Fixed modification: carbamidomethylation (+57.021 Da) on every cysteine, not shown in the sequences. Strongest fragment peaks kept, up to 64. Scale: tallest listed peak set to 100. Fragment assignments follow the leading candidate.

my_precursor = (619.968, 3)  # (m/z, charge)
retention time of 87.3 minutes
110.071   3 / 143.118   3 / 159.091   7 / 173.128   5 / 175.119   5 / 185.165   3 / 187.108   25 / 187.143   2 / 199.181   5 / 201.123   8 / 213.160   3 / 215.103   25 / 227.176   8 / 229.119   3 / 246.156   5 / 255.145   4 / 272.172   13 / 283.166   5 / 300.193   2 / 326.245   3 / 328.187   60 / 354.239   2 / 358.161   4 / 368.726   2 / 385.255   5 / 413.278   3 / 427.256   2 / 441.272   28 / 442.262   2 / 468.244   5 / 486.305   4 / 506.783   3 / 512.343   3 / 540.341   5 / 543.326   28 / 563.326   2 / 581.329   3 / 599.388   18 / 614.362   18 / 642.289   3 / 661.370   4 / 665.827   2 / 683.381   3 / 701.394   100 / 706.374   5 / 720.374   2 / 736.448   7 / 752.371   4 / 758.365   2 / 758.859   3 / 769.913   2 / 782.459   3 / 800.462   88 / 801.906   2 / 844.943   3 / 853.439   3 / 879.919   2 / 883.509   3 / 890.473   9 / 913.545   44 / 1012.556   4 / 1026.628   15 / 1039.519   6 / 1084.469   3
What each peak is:
175.119  y1
246.156  y2
890.473  y8
665.827  y12(2+)
758.365  y14(2+)
879.919  y16(2+)
110.071  Imm-H
159.091  Imm-W
Peptide: VGWNASDTHPLTFADAR
Estimated probability: 90%
Modifications: none
Chemical formula: C82H120N24O26
Bond coverage: 6 of 16
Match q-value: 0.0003
Protein's organism: Mycobacterium tuberculosis
Probable co-eluting peptide: DVLLVSAGTIPR, charge 2, m/z 620.87; its peaks: b2 215.103, y2 272.172, b3 328.187, y3 385.255, b4 441.272, y4 486.305, b5 540.341, y5 543.326, y6 614.362, y7 701.394, y8 800.462, y9 913.545, y10 1026.628

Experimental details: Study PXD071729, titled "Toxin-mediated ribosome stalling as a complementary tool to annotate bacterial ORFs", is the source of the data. Species sampled: Mycobacterium tuberculosis H37Rv. Proteins were proteolysed with trypsin. Note that the instrument was Orbitrap Eclipse.